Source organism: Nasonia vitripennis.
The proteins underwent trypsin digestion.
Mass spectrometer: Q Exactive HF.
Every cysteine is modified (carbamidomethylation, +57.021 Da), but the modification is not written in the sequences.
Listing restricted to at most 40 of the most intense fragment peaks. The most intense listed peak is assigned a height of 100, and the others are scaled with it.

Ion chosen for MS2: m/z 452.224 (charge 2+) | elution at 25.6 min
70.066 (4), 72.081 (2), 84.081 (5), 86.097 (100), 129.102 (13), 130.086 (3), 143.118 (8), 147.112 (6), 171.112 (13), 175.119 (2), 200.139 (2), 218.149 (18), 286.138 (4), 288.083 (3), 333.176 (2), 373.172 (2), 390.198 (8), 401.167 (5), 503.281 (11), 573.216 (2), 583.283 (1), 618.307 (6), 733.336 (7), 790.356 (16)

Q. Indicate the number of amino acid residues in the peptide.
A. Residues: 9.

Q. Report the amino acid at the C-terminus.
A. Lysine (K).

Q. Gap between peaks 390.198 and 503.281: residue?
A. A gap of 113.083 fits leucine or isoleucine (L/I), residue mass 113.084.

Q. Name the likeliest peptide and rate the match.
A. LGDDLGDAK
Match confidence: high

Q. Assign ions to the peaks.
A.
86.097 immonium L/I
218.149 y_2
790.356 y_8
171.112 b_2
129.102 y_1-H2O
503.281 y_5
390.198 y_4
143.118 a_2
733.336 y_7
618.307 y_6
147.112 y_1
84.081 immonium K-NH3
401.167 b_4
286.138 b_3
130.086 y_1-NH3
288.083 internal GDD
333.176 y_3
200.139 y_2-H2O
373.172 y_4-NH3